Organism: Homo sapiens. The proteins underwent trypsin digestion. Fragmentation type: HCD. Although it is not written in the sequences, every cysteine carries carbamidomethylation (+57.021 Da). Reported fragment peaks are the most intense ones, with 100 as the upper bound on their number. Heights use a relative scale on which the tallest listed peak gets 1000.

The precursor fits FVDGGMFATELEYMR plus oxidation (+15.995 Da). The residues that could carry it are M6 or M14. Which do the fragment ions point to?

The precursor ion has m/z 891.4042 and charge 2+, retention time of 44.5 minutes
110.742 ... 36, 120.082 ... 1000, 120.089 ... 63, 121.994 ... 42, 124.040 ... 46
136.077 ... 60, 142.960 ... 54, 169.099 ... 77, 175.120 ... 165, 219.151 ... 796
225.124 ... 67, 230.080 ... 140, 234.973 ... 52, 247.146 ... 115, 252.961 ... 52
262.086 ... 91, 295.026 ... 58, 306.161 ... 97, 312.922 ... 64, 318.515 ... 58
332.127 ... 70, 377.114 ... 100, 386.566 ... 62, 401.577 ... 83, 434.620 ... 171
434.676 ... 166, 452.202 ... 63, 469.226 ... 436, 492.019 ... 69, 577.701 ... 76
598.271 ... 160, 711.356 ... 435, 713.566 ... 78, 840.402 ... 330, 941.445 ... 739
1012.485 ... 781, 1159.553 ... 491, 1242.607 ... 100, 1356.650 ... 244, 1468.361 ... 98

y7+ at 941.445, y8+ at 1012.485 and y9+ at 1159.553 can be explained by M6 but not by M14. Assigned site M6: FVDGGM[+15.9949]FATELEYMR.

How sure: confident, 99%
Interpreted peaks: 120.08 is immonium F; 136.08 is immonium Y; 175.12 is y1+; 219.15 is a2+; 230.08 is int. DGG; 247.15 is b2+; 262.09 is int. GGM[+15.9949]; 306.16 is y2+; 377.11 is int. DGGM[+15.9949]; 452.20 is y3-NH3+; 469.23 is y3+; 598.27 is y4+; 711.36 is y5+; 840.40 is y6+; 941.45 is y7+; 1012.49 is y8+; 1159.55 is y9+